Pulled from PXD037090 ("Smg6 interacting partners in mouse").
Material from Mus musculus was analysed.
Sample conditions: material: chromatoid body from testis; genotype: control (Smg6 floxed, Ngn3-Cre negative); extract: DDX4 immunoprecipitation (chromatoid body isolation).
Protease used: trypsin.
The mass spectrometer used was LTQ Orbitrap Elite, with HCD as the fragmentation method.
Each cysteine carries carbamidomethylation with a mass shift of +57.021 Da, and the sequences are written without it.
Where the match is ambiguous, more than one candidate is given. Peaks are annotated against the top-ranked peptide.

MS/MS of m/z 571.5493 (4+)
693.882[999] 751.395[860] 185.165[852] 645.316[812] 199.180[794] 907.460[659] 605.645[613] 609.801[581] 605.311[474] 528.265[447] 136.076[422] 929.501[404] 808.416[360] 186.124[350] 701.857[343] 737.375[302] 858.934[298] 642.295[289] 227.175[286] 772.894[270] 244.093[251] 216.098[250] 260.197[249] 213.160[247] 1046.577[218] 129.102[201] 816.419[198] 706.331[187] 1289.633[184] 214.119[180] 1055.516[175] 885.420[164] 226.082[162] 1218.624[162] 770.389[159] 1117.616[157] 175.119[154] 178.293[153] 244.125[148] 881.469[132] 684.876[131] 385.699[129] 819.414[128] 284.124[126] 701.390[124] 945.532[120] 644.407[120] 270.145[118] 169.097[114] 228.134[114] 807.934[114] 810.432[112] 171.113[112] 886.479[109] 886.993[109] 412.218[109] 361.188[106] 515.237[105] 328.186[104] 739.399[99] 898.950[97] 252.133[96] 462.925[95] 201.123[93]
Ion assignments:
| m/z | ion |
|---|---|
| 175.119 | y1 +R |
| 642.295 | y6 |
| 770.389 | y7 +K |
| 385.699 | y7^2 |
| 885.420 | y8 +D |
| 1055.516 | y10 +GL |
| 528.265 | y10^2 |
| 609.801 | y11^2 +Y |
| 1289.633 | y12 +A |
| 645.316 | y12^2 |
| 701.857 | y13^2 +I |
| 737.375 | y14^2 +A |
| 772.894 | y15^2 +A |
| 808.416 | y16^2 +A |
| 858.934 | y17^2 +T |
| 907.460 | y18^2 +P |
| 605.311 | y18^3 |
| 227.175 | b2 +II |
| 739.399 | b7 |
| 810.432 | b8 +A |
| 881.469 | b9 +A |
| 898.950 | y18-NH3^2 |
| 199.180 | a2 |
| 171.113 | int GL |
| 186.124 | int KG |
| 214.119 | int AAA |
| 216.098 | int NE-CO |
| 226.082 | int NE-H2O |
| 228.134 | int IN |
| 244.093 | int NE |
| 252.133 | int PTA-H2O |
| 270.145 | int PTA |
| 412.218 | int PTAAA |
| 136.076 | imm(Y) |
| 605.645 | y18^3 13C |
Peptide call: IINEPTAAAIAYGLDKGSHGER
Chance of being right: 0.99
Modifications: none | Chemical formula: C99H159N29O33 | Calculated monoisotopic mass: 2282.1655 Da | Precursor mass error: +1.1 ppm | Matched intensity: 60% | Cleavages seen: 14 of 21 | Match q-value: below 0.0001